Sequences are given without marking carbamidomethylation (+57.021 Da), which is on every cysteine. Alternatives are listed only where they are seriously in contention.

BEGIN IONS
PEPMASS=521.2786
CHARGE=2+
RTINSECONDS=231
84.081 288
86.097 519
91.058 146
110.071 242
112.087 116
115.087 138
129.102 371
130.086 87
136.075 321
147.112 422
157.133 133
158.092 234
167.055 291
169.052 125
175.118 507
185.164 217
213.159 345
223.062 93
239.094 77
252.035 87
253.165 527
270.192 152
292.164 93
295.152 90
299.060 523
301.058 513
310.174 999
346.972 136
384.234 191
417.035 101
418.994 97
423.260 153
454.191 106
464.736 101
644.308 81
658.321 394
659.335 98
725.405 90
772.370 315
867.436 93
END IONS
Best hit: LRNPSGGAGGR (90%)
Mods: none
Protein match: Uncharacterized protein (NITMOv2_0210, A0A0K2G711)
Location: 195-205
Protein's organism: Nitrospira moscoviensis
Labelled peaks: 86.097 immonium L/I, 112.087 immonium R-17, 158.092 y(1)-17, 175.118 y(1), 253.165 b(2)-17, 270.192 b(2), 384.234 b(3), 464.736 y(10)(2+), 658.321 y(8), 772.370 y(9), 867.436 b(10)

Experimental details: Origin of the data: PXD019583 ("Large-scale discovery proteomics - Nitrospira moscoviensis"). The specimen is from Nitrospira moscoviensis. The digesting enzyme was trypsin. Instrument used: Q Exactive.